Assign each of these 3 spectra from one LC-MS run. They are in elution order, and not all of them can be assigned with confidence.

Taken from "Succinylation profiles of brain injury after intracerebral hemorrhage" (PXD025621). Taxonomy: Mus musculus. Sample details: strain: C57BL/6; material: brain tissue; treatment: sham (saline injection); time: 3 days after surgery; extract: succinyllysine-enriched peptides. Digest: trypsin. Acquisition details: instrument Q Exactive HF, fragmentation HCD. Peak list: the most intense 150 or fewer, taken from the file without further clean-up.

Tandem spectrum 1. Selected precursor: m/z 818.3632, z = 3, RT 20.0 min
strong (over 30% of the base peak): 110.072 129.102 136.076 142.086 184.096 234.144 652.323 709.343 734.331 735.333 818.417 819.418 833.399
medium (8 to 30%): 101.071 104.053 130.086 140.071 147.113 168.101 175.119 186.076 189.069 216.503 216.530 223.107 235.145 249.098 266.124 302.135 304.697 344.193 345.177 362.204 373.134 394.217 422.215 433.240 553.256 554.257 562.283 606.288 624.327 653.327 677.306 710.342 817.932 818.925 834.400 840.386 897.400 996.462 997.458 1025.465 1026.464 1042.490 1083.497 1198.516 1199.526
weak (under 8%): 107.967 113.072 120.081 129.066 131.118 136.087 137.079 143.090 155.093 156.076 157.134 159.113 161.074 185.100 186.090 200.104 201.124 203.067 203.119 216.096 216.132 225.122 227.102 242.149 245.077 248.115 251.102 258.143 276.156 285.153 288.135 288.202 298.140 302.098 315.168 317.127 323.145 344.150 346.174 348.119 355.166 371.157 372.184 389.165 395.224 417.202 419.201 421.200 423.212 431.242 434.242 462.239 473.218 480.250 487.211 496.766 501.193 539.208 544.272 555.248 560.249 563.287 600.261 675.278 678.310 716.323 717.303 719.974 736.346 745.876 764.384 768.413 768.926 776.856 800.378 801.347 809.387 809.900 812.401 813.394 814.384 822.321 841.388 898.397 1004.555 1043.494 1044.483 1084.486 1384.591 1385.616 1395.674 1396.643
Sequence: HQGVMVGMGQK[Succinyl]DSYVGDEAQSK via the M+2 peak (likely, 65%); alternatively HQGVMVGMGQ[Deamidated]K[Succinyl]DSYVGDEAQSK via the M+1 peak (unlikely, 20%)
The extra dalton could be deamidation or an isotope peak.
Assigned peaks for the first candidate: 734.331 -> y7, 136.076 -> immonium Y, 652.323 -> b6, 833.399 -> y8, 110.072 -> immonium H, 735.333 -> y7 M+1, 129.102 -> y1-H2O, 234.144 -> y2, 709.343 -> b7, 553.256 -> b5, 433.240 -> y4, 422.215 -> b4, 562.283 -> y5, 147.113 -> y1, 266.124 -> b2, 840.386 -> b8, 1025.465 -> b10, 834.400 -> y8 M+1, 104.053 -> immonium M, 1198.516 -> y11, 362.204 -> y3, 996.462 -> y9, 1083.497 -> y10, 653.327 -> b6 M+1, 345.177 -> y3-NH3, 235.145 -> y2 M+1, 1199.526 -> y11 M+1, 624.327 -> a6, 710.342 -> b7 M+1, 101.071 -> immonium Q, 344.193 -> y3-H2O, 1026.464 -> b10 M+1, 130.086 -> y1-NH3, 223.107 -> internal SY-CO, 997.458 -> y9 M+1, 189.069 -> internal GM, 897.400 -> b9, 373.134 -> internal GDEA, 677.306 -> y6, 394.217 -> a4, 249.098 -> b2-NH3, 554.257 -> b5 M+1, 1084.486 -> y20-H2O(2+), 302.098 -> internal GDE, 137.079 -> immonium Y M+1, 841.388 -> b8 M+1, 716.323 -> y7-H2O, 161.074 -> internal GM-CO, 216.132 -> y2-H2O, 434.242 -> y4 M+1, 203.067 -> internal DS, 288.135 -> internal GVM, 317.127 -> internal MGQ, 898.397 -> b9 M+1, 544.272 -> y5-H2O, 251.102 -> internal SY, 323.145 -> b3, 563.287 -> y5 M+1, 717.303 -> y7-NH3, 245.077 -> internal DE, 216.096 -> internal QS, 395.224 -> a4 M+1, 248.115 -> b2-H2O, 285.153 -> internal QGV, 346.174 -> b7-H2O(2+), 678.310 -> y6 M+1, 417.202 -> y8(2+), 200.104 -> internal AQ

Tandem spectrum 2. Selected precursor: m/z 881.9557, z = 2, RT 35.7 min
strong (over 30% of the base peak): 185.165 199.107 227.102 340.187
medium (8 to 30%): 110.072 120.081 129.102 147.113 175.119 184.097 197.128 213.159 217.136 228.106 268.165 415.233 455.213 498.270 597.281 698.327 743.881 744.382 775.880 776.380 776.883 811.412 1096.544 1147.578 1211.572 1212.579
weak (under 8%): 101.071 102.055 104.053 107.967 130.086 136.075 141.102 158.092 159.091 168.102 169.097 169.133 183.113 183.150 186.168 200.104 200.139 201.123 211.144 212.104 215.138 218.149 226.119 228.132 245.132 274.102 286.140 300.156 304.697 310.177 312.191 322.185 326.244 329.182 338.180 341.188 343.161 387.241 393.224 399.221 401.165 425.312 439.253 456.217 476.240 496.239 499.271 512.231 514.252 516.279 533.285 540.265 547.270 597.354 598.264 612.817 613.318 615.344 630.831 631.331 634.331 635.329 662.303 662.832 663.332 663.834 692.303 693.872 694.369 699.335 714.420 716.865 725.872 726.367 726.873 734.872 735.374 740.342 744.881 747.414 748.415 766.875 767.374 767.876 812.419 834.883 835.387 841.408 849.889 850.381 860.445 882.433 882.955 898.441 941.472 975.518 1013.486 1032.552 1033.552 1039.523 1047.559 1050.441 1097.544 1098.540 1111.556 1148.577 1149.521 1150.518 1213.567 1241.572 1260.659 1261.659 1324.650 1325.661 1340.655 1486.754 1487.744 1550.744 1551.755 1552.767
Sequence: VIPELN[Deamidated]GK[Succinyl]LTGM[Oxidation]AFR (probable, 90%)
Order taken from the database: V1-I2, P3-E4
Assigned peaks: 185.165 -> a2, 340.187 -> internal IPE, 776.380 -> y13(2+) M+1, 775.880 -> y13(2+), 213.159 -> b2, 455.213 -> internal PELN[Deamidated], 175.119 -> y1, 1211.572 -> y10, 698.327 -> y6, 1147.578 -> y10-CH4SO, 811.412 -> y7, 120.081 -> immonium F, 1096.544 -> y9, 743.881 -> y13-CH4SO(2+), 744.382 -> y13-CH4SO(2+) M+1, 776.883 -> y13(2+) M+2, 1212.579 -> y10 M+1, 597.281 -> y5, 1032.552 -> y9-CH4SO, 662.832 -> y11(2+), 1148.577 -> y10-CH4SO M+1, 634.331 -> y6-CH4SO, 663.332 -> y11(2+) M+1, 747.414 -> y7-CH4SO, 341.188 -> internal IPE M+1, 1097.544 -> y9 M+1, 401.165 -> internal N[Deamidated]GK[Succinyl], 1033.552 -> y9-CH4SO M+1, 699.335 -> y6 M+1, 1324.650 -> y11, 393.224 -> y3, 533.285 -> y5-CH4SO, 766.875 -> y13-H2O(2+), 322.185 -> y2, 812.419 -> y7 M+1, 1261.659 -> y11-CH4SO M+1, 1260.659 -> y11-CH4SO, 1325.661 -> y11 M+1, 456.217 -> internal PELN[Deamidated] M+1, 540.265 -> y4, 439.253 -> b4, 630.831 -> y11-CH4SO(2+), 1039.523 -> y8, 102.055 -> immonium E, 1486.754 -> y13-CH4SO, 1550.744 -> y13, 514.252 -> internal LN[Deamidated]GK[Succinyl], 767.374 -> y13-H2O(2+) M+1, 186.168 -> a2 M+1, 975.518 -> y8-CH4SO, 740.342 -> internal PELN[Deamidated]GK[Succinyl], 631.331 -> y11-CH4SO(2+) M+1, 744.881 -> y13-CH4SO(2+) M+2, 635.329 -> y6-CH4SO M+1, 1551.755 -> y13 M+1, 512.231 -> internal PELN[Deamidated]G, 1098.540 -> y9 M+2, 748.415 -> y7-CH4SO M+1, 286.140 -> internal LN[Deamidated]G, 158.092 -> y1-NH3, 104.053 -> immonium M, 1552.767 -> y13 M+2, 663.834 -> y11(2+) M+2, 399.221 -> internal GK[Succinyl]L, 767.876 -> y13-H2O(2+) M+2

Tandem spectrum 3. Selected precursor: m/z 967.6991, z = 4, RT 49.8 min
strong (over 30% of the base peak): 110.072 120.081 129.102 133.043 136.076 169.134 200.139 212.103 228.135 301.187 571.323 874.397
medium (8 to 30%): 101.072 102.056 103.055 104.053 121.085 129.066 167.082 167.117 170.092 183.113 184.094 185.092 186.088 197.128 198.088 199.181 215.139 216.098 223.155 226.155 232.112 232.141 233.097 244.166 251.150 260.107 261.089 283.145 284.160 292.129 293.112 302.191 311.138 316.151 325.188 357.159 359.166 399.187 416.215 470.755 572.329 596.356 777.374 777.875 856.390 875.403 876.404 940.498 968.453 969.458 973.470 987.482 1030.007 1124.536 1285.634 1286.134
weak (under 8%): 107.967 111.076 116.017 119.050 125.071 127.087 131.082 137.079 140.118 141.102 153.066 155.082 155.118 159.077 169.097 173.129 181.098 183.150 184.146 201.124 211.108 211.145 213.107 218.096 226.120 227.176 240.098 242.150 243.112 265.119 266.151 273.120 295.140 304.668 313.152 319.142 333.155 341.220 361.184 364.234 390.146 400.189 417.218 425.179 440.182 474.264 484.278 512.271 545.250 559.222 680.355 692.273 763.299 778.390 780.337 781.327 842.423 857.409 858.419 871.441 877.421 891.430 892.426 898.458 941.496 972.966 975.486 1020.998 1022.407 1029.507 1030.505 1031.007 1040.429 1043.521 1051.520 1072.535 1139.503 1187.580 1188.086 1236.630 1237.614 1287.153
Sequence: no peptide assigned